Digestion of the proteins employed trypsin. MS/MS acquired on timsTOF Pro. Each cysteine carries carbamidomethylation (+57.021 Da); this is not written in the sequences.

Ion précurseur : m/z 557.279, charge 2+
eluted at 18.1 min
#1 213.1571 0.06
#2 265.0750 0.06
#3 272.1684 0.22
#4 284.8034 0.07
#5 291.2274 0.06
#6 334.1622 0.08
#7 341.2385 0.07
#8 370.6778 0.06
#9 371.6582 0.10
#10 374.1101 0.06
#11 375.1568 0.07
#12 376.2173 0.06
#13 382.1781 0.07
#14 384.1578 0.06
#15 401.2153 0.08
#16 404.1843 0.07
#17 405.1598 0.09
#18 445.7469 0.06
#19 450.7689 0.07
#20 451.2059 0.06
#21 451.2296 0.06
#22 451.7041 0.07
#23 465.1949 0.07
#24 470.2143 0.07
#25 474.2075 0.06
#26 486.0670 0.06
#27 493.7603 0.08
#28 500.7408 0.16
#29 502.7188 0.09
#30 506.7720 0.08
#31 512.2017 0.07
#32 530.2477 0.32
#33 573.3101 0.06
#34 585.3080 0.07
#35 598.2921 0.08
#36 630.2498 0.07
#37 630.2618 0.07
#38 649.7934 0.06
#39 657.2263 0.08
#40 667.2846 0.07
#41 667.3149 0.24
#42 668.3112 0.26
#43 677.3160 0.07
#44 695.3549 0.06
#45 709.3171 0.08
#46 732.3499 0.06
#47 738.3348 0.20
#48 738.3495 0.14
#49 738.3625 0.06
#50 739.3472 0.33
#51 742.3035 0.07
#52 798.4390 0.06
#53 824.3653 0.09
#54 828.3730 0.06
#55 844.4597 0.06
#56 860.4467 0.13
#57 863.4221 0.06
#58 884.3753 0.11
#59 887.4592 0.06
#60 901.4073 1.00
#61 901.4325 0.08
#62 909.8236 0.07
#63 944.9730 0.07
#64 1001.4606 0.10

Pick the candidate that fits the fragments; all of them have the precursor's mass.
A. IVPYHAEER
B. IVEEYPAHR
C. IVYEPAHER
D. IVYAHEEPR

IVYAHEEPR, listed as D. Matched b and y ions per candidate: 4 for A, 4 for B, 6 for C and 11 for D.

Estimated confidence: confident, 99%
Annotation: y7 at 901.4073; y4 at 530.2477; y5 at 667.3149; y2 at 272.1684; y8^2+ at 500.7408; y6 at 738.3495; y7-NH3 at 884.3753; y5^2+ at 334.1622; y3 at 401.2153; b3 at 376.2173; b6-H2O at 695.3549; b2 at 213.1571; y7^2+ at 451.2059